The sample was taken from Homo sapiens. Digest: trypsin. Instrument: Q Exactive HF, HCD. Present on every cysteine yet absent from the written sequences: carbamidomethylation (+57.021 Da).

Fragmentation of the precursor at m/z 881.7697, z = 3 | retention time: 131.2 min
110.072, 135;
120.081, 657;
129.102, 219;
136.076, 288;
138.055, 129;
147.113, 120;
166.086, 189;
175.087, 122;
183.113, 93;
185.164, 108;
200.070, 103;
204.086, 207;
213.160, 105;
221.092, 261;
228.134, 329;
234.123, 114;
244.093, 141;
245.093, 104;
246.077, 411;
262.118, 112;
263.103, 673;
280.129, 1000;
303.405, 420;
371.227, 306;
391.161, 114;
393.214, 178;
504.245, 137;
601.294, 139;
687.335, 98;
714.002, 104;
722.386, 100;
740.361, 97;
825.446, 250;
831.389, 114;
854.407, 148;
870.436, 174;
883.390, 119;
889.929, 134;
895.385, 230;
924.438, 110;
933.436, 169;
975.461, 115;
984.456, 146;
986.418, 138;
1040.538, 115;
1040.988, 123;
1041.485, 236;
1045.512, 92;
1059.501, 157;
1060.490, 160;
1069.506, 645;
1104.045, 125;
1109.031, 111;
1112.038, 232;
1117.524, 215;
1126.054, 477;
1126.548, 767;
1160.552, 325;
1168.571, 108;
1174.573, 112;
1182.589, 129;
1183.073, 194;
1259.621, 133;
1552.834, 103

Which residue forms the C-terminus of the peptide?
Phenylalanine, i.e. F.

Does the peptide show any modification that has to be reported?
No, none to report.

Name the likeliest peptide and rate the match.
KIEPELDGSAQVTSHDASTNGLINF (confidence 0.99)

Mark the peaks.
166.09: y1
280.13: y2
393.21: y3
371.23: b3
825.45: b7
1040.54: b10
1168.57: b11
854.41: b16²⁺
889.93: b17²⁺
933.44: b18²⁺
1040.99: b20²⁺
1069.51: b21²⁺
1126.05: b22²⁺
1182.59: b23²⁺
262.12: y2-H2O
263.10: y2-NH3
924.44: b18-H2O²⁺
975.46: b19-NH3²⁺
1060.49: b21-H2O²⁺
1117.52: b22-NH3²⁺
228.13: int QV
110.07: immonium H
120.08: immonium F
1041.49: b20²⁺ 13C
1126.55: b22²⁺ 13C

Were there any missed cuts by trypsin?
After K1; 1 in total.

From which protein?
Glucose-6-phosphate isomerase (GPI, P06744), residues 524 to 548.

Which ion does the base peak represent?
What appears at m/z 280.129 is y2, namely the last 2 residues (NF), charge 1+.